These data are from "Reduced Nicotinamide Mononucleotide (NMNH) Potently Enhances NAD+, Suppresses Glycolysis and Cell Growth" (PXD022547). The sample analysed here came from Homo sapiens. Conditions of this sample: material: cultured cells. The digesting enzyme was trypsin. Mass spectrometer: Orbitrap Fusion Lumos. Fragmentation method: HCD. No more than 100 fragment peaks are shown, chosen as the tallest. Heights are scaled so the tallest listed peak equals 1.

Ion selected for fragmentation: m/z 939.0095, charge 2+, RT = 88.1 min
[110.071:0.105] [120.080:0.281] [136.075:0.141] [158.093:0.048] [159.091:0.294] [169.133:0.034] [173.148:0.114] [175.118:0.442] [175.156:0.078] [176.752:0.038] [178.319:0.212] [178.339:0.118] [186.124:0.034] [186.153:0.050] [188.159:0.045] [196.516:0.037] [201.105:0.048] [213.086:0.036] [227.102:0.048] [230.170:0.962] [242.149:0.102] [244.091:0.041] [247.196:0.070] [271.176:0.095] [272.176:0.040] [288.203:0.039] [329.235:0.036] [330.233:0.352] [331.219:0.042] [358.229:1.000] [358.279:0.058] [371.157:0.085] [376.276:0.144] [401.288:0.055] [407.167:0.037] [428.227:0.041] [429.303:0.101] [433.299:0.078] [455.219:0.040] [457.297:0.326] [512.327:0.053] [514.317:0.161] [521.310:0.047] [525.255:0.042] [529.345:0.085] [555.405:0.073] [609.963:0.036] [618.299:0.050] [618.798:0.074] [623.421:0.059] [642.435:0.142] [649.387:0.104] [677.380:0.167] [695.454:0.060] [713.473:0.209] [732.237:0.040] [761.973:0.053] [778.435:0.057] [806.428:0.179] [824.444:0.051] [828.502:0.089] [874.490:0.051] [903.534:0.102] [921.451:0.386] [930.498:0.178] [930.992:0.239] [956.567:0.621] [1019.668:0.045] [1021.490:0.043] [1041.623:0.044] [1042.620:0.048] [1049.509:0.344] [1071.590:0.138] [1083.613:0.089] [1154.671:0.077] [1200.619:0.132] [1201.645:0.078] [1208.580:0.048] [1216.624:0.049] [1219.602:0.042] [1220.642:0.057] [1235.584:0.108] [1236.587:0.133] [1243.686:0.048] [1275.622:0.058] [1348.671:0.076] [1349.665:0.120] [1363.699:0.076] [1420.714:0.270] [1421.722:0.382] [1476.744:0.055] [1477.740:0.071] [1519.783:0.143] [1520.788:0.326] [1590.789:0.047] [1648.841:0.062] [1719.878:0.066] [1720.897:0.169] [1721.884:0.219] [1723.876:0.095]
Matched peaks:
- immonium Y, 136.08
- y(1)-NH3+, 158.09
- immonium W, 159.09
- y(1)+, 175.12
- cleaved tag, 230.17
- int(LQ), 242.15
- int(DQ), 244.09
- y(2)-NH3+, 271.18
- y(2)+, 288.20
- a(1)+, 330.23
- b(1)+, 358.23
- y(3)+, 401.29
- int(QWL), 428.23
- a(2)+, 429.30
- b(2)+, 457.30
- b(3)+, 514.32
- y(4)+, 529.35
- y(5)+, 642.44
- a(4)+, 649.39
- b(4)+, 677.38
- b(5)+, 806.43
- y(6)+, 828.50
- b(6)+, 921.45
- p-NH3++, 930.50
- p-NH3++ M+1, 930.99
- y(7)+, 956.57
- b(7)+, 1049.51
- y(8)+, 1071.59
- b(8)+, 1235.58
- b(8)+ M+1, 1236.59
- b(9)+, 1348.67
- b(9)+ M+1, 1349.67
- y(10)+, 1363.70
- y(11)+, 1420.71
- y(11)+ M+1, 1421.72
- b(10)+, 1476.74
- b(10)+ M+1, 1477.74
- y(12)+, 1519.78
Candidate peptides: {"(tmt)-QVGYEDQWLQLLR": 0.99}
Precursor error: -0.1 ppm
Backbone bonds with an ion: 12 of 12
Protein: Multifunctional procollagen lysine hydroxylase and glycosyltransferase LH3 (PLOD3, O60568)
Position in protein: 616-628
Protein's organism: Homo sapiens
Precursor neutral mass: 1876.004 Da
Order not shown by the fragments: none